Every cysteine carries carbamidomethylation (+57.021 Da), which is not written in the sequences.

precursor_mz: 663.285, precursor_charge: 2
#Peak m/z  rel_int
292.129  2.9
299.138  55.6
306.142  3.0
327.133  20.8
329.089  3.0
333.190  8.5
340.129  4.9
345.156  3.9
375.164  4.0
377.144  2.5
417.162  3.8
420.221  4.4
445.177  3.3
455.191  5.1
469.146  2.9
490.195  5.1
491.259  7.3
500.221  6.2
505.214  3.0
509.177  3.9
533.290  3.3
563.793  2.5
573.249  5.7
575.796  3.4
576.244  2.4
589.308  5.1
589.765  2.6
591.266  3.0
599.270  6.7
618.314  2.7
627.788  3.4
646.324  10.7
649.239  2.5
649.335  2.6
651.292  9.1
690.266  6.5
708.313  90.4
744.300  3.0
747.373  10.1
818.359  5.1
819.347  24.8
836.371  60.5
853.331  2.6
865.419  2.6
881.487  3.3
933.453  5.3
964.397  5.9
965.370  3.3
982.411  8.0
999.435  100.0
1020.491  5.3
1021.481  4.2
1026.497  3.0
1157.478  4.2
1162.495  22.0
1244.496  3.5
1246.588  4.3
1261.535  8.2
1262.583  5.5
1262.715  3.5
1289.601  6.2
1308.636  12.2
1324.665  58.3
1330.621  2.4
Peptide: YYYQGCASWK - 99%
Mods: only the fixed ones | Molecular formula: C62H80N14O17S | Theoretical neutral mass: 1324.5547 Da | Bonds covered: 8 of 9 | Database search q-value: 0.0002 | From protein: 5'-3' exoribonuclease 2 (Xrn2, Q9DBR1) | Position in protein: 552-561 | Taxon: Mus musculus | Precursor neutral mass: 1324.555 Da
What each peak is:
292.129,int YQ
299.138,a2
327.133,b2
333.190,y2
345.156,int ASW
420.221,y3
455.191,int YYQ
490.195,b3
491.259,y4
500.221,y8(2+)
509.177,int YQGC
651.292,y5
708.313,y6
818.359,y7-H2O
819.347,y7-NH3
836.371,y7
982.411,y8-NH3
999.435,y8
1162.495,y9

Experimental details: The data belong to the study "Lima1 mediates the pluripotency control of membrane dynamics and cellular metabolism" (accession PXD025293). The sample originates from Mus musculus. Experimental condition: treatment: proximity-dependent biotinylation of Lima1 interactors; extract: anti-biotin antibody enrichment of biotinylated peptides. Protease for the digest: trypsin. For these measurements the instrument was timsTOF Pro. These are deconvoluted peaks, so an ion of higher charge, the precursor included, can appear at its 1+ m/z.